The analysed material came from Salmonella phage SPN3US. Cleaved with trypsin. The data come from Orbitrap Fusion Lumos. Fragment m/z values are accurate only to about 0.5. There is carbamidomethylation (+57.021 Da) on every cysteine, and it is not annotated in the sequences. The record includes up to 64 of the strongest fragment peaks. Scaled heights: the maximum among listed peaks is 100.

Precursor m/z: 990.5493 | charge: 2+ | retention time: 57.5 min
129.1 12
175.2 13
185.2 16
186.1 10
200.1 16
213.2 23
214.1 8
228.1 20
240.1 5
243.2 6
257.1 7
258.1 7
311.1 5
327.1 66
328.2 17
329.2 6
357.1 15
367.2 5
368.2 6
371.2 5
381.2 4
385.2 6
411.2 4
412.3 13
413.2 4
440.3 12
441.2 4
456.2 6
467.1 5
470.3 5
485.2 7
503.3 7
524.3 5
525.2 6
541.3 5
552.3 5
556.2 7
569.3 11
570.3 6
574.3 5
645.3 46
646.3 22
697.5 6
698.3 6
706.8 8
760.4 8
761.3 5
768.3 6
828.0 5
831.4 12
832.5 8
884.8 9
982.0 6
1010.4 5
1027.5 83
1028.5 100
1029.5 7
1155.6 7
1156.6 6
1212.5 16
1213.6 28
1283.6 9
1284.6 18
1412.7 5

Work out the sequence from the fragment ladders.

Converting the precursor at m/z 990.5493 (2+) to neutral mass gives 1979.084 Da.

Take water plus a proton (19.018) as the start and read the y series from the C-terminus:
y1 175.2: +156.2 = R
y(n) 503.3: +328.1 = a stretch of undetermined residues
y(n) 574.3: +71.0 = A
y(n) 645.3: +71.0 = A
y(n) 760.4: +115.1 = D
y(n) 831.4: +71.0 = A
y(n) 1027.5: +196.1 = a gap consistent with P + V
y(n) 1155.6: +128.1 = K/Q
y(n) 1212.5: +56.9 = G
y(n) 1283.6: +71.1 = A
Subtracting the last y ion from MH+: 696.5 = a stretch of undetermined residues

Stepping through the b ions from the N-terminus, beginning from a proton (1.007):
b2 213.2: +212.2 = a gap consistent with D + P, or L/I + V
b3 327.1: +113.9 = N
b4 440.3: +113.2 = L/I
b5 569.3: +129.0 = E
b7 768.3: +199.0 = a gap consistent with A + K/Q

b 569.3 plus y 1283.6 differs from the neutral mass plus two protons by 128.2 = K/Q

These steps get as far as [212.2]NLE(K/Q)AG(K/Q)[196.1]ADAA[328.1]R, leaving the gaps open. Leu and Ile weigh the same, so both are written L.

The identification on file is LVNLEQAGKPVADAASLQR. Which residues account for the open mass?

212.2 = LV (calculated 212.152)
196.1 = PV (calculated 196.121)
328.1 = SLQ (calculated 328.175)
The whole peptide comes to 1979.080 Da, against 1979.084 measured.

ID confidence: 99%
Peaks accounted for:
y1	175.2
a2	185.2
b2	213.2
b3	327.1
a4	412.3
b4	440.3
b4 isotope	441.2
y4-H2O	485.2
y4	503.3
a5	541.3
b5-NH3	552.3
b5	569.3
y5	574.3
y6	645.3
y6 isotope	646.3
y14 2+	706.8
y7	760.4
y7 isotope	761.3
b7	768.3
y8	831.4
y8 isotope	832.5
y17 2+	884.8
y10-NH3	1010.4
y10	1027.5
y11	1155.6
y11 isotope	1156.6
y12	1212.5
y13	1283.6